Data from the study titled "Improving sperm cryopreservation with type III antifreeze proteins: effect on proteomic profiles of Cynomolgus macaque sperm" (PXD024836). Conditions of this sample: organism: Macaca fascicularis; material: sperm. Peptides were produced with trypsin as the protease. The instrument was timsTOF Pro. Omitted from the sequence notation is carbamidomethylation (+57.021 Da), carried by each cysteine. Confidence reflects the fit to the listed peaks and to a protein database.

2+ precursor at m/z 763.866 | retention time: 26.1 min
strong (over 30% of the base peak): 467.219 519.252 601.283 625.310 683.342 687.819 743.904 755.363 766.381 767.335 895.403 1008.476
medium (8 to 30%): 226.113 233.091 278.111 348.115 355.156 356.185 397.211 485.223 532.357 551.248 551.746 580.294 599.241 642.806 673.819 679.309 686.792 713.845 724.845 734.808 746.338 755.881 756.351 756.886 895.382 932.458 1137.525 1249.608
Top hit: YNLQLQHYYER
Match confidence: confident, 99%
Could also be: -
Mods: none
Formula: C70H99N19O20
Intensity explained: 42%
Bond coverage: 5 of 10
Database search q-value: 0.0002
Residues the ladder does not order: Y1-N2, L3-Q4, H7-Y8, Y9-R11
Peak annotations: 467.219 -> y3 +YER | 767.335 -> y5 +HY | 895.403 -> y6 +Q | 1008.476 -> y7 +L | 1249.608 -> y9 +LQ | 625.310 -> y9++ | 278.111 -> b2 +YN | 519.252 -> b4 +LQ | 673.819 -> y10-NH3++ | 755.363 -> precursor-NH3++ | 356.185 -> int NLQ